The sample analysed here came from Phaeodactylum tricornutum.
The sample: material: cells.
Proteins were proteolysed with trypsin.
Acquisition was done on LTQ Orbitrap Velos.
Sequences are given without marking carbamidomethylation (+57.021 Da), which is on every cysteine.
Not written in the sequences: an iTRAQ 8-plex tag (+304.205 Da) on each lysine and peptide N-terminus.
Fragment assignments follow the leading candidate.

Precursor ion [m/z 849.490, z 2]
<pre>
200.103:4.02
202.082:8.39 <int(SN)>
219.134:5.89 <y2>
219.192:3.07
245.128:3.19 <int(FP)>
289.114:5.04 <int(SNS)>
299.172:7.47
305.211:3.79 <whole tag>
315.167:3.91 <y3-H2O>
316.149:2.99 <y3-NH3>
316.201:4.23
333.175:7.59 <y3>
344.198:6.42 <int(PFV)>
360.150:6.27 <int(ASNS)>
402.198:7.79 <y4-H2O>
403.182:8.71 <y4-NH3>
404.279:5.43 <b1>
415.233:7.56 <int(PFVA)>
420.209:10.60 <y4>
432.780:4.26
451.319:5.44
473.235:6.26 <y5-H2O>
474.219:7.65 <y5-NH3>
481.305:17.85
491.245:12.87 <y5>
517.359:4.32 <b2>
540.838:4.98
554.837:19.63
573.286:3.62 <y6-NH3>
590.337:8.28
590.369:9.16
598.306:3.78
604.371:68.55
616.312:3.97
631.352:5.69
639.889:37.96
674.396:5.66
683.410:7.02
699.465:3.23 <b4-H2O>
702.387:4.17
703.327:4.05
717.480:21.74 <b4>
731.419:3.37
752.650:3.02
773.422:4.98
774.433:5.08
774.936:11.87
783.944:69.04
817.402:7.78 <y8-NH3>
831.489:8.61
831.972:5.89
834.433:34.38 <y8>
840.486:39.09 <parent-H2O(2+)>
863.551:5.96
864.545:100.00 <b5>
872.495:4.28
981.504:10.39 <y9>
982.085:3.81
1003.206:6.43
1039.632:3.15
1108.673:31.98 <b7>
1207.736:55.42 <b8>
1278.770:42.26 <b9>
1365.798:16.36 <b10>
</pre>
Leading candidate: VLSLFPFVASNSI (99%)
PTMs: only the fixed ones
Calculated mass: 1696.9707 Da
Share of listed intensity explained: 57%
Bond coverage: 9 of 12
Protein match: Small ribosomal subunit protein bS18c (rps18, A0T0D4)
Location: 60-72
Taxon: Phaeodactylum tricornutum
Neutral mass: 1696.965 Da
Residues whose order the peaks leave open: S3-L4, P6-F7, S12-I13